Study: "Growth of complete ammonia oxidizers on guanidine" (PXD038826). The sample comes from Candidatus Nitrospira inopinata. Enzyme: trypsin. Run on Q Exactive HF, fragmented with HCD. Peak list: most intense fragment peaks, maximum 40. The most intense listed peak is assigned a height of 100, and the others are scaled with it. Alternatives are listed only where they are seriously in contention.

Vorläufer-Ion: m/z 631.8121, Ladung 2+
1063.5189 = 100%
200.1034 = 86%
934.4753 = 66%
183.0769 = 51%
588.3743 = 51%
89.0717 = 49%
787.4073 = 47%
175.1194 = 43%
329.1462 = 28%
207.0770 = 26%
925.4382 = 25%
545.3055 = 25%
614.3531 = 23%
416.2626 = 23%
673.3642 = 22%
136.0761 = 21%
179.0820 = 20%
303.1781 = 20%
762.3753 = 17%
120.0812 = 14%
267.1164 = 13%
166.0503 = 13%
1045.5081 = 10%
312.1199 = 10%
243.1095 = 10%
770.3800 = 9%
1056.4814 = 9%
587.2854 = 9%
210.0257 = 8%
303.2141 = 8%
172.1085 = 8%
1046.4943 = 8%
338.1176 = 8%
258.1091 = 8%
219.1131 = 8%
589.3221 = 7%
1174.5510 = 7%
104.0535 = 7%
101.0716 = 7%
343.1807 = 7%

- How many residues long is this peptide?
  10 residues in total.

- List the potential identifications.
  AQEFNQELQR 0.99

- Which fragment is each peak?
  m/z 101.0716: imm. Q
m/z 120.0812: imm. F
m/z 172.1085: a2
m/z 175.1194: y1
m/z 183.0769: b2-17
m/z 200.1034: b2
m/z 243.1095: NQ internal
m/z 258.1091: QE internal
m/z 303.1781: y2
m/z 312.1199: b3-17
m/z 329.1462: b3
m/z 416.2626: y3
m/z 545.3055: y4
m/z 587.2854: y9-18^2
m/z 673.3642: y5
m/z 770.3800: y6-17
m/z 787.4073: y6
m/z 934.4753: y7
m/z 1045.5081: y8-18
m/z 1046.4943: y8-17
m/z 1063.5189: y8
m/z 1174.5510: y9-17

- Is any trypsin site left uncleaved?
  Zero missed sites.

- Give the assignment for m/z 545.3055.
  Assignment for m/z 545.3055: y4, i.e. the last 4 residues (ELQR), charge 1+.

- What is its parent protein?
  Putative Periplasmic chaperone Skp (NITINOP_2831, A0A0S4KZB8), residues 111 to 120.